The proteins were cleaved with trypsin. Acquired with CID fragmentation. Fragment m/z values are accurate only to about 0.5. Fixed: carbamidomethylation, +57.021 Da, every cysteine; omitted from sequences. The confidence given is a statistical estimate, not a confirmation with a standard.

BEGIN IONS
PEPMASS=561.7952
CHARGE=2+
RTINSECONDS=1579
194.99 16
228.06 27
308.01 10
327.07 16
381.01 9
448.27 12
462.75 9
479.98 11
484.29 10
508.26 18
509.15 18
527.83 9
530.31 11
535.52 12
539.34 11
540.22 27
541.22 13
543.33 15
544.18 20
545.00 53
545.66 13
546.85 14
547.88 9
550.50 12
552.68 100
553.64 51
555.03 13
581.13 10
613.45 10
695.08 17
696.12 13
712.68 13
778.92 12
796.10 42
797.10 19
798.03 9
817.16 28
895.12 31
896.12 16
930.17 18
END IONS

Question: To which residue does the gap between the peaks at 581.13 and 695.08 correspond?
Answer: The step is 113.95; asparagine (N) has residue mass 114.04 and matches it.

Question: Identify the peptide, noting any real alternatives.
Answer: LNVTNTVM[+15.9949]SK (prob. 99%)

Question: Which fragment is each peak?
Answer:
* 228.06 = b2
* 327.07 = b3
* 381.01 = y3
* 448.27 = y8^2+
* 479.98 = y4
* 552.68 = p-H2O^2+
* 581.13 = y5
* 695.08 = y6
* 796.10 = y7
* 797.10 = y7 13C
* 895.12 = y8
* 896.12 = y8 13C

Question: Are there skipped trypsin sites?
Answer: No missed sites.